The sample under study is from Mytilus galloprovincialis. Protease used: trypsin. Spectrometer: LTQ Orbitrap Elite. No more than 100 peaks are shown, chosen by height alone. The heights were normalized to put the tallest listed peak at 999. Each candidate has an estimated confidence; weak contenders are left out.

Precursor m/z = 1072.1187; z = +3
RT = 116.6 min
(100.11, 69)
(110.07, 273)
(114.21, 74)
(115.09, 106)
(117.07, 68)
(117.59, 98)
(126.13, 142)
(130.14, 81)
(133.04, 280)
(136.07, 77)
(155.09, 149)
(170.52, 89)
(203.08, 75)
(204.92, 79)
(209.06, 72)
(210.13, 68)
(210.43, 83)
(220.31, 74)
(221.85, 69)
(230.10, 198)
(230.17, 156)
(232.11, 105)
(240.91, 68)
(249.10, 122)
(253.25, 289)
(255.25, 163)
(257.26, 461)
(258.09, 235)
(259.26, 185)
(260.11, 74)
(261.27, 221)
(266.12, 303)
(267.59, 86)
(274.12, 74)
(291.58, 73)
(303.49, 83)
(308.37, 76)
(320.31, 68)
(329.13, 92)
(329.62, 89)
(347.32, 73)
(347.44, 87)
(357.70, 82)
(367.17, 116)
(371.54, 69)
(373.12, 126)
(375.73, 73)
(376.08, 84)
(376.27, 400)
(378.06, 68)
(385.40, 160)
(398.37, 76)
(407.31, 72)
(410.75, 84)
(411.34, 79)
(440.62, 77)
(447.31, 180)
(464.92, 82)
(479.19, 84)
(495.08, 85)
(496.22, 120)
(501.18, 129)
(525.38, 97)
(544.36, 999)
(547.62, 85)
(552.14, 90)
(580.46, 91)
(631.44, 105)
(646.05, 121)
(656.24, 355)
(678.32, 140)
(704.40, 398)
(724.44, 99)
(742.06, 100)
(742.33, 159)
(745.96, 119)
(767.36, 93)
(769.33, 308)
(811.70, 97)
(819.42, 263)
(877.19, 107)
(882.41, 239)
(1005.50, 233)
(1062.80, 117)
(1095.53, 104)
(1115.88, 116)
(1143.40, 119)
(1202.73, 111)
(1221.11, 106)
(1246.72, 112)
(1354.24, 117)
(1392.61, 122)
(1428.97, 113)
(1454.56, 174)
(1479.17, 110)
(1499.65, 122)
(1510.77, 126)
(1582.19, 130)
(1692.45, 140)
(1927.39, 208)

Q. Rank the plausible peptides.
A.
  HQTEC(cam)IIYDPC(cam)VC(cam)NC(cam)DGSWDC(cam)PAK(tmt), 99%

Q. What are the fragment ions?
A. immonium H (110.07); tag reporter (126.13); tag reporter (130.14); immonium C(cam) (133.04); immonium Y (136.07); intact tag (230.17); b2-NH3 (249.10); b2 (266.12); C(cam)PA internal (329.13); b3 (367.17); DPC(cam) internal (373.12); y1 (376.27); y2 (447.31); b4-NH3 (479.19); b4 (496.22); y3 (544.36); b5 (656.24); y4 (704.40); b6 (769.33); y5 (819.42); b7 (882.41); y6 (1005.50)

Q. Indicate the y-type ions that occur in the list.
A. y1, y2, y3, y4, y5 and y6.